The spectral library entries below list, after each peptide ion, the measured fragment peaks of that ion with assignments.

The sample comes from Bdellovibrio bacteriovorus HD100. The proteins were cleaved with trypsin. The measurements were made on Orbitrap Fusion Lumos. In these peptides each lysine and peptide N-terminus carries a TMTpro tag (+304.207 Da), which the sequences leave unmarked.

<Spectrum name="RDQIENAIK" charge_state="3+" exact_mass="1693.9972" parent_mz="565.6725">
<Mz>226.817 226.832 230.170 232.177 233.179 274.187 288.675 290.184 291.187 305.214 336.199 344.191 352.704 388.288 395.248 404.270 450.316 451.320 459.771 461.306 473.767 478.303 530.788 547.354 548.336 552.310 608.851 614.383 620.357 622.850 631.856 635.442 687.374 695.900 749.484 758.929 759.426 767.438 767.938 770.446 800.459 878.527 929.501 946.528 973.493 975.496 1043.543 1060.569 1084.555 1103.613 1114.573 1131.608 1216.696 1244.689 1262.700 1356.699 1357.708 1372.733 1374.734 1380.751 1384.770 1386.773 1401.732 1403.731</Mz>
<intensity>15 5 21 5 5 3 6 3 6 17 4 3 5 13 6 3 2 57 5 6 9 3 22 10 48 11 4 3 2 10 3 7 11 8 8 11 15 31 100 20 4 3 3 5 5 3 2 7 3 9 3 9 12 9 3 4 6 10 30 7 7 4 3 9</intensity>
<assignment>"" "" "" "" "" "" "b2++" "" "" "intact tag" "" "b3-NH3++" "b3++" "" "" "" "" "y1+" "" "" "b5++" "" "b6++" "" "" "" "y8-H2O++" "" "" "b8++" "" "y3+" "b3-NH3+" "" "y4+" "" "" "" "" "" "b4-NH3+" "y5+" "b5-NH3+" "b5+" "" "" "b6-NH3+" "b6+" "" "a7+" "b7-NH3+" "b7+" "y8-H2O+" "b8+" "" "" "" "" "" "" "" "" "" ""</assignment>
</Spectrum>
Certainty: almost certain, 99%